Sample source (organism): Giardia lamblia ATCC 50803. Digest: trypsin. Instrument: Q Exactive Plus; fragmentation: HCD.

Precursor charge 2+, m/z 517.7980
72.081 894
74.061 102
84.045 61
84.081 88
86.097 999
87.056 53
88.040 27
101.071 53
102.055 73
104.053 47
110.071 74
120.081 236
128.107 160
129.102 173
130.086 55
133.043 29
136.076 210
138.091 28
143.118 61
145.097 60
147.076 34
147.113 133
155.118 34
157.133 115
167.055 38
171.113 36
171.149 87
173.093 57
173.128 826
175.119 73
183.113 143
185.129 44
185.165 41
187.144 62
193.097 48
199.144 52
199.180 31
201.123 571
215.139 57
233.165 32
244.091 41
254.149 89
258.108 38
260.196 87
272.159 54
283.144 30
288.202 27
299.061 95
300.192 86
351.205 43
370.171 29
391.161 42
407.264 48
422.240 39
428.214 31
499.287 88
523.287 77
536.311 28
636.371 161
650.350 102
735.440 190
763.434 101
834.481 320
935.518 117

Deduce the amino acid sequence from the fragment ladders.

The 2+ precursor at m/z 517.7980 corresponds to a neutral mass of 1033.581 Da.

The y ladder begins at 19.018 (water plus a proton) and is read from the C-terminus:
y1 147.113: +128.095 = K
y2 260.196: +113.083 = L/I
y3 407.264: +147.068 = F
y4 536.311: +129.047 = E
y5 650.350: +114.039 = N
y6 763.434: +113.084 = L/I
y8 935.518: +172.084 = maybe A + T; order not shown
From the last y ion to the whole peptide (MH+): 99.07 = V

b fragments, read from the N-terminus, starting with one proton (1.007):
b2 201.123: +200.116 = maybe L/I + S, or T + V; order not shown
b3 272.159: +71.036 = A
b5 499.287: +227.128 = maybe A + R, or L/I + N, or Q + V; order not shown

Across the two ladders, b 201.123 to the complement of y 935.518: 101.05 = T

The matched sequence, VTALNEFLK, has a theoretical mass of 1033.581 Da. Caveat: nothing in these steps tells L from I.

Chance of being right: 0.99
Fragment annotation: imm V = 72.08, imm T = 74.06, imm E-H2O = 84.05, imm K-NH3 = 84.08, imm L/I = 86.10, imm N = 87.06, imm E = 102.06, imm F = 120.08, y1-H2O = 129.10, y1-NH3 = 130.09, TA-CO internal = 145.10, y1 = 147.11, AL-CO internal = 157.13, TA internal = 173.09, a2 = 173.13, b2-H2O = 183.11, AL internal = 185.13, b2 = 201.12, NE internal = 244.09, b3-H2O = 254.15, y2 = 260.20, b3 = 272.16, NEF internal = 391.16, y3 = 407.26, ALNE internal = 428.21, b5 = 499.29, y4 = 536.31, y5 = 650.35, y6 = 763.43, y8 = 935.52
Probably mixed in: SLVVITAGFK [z=2] - b3 = 300.19, y4 = 422.24, y5 = 523.29, y6 = 636.37, y7 = 735.44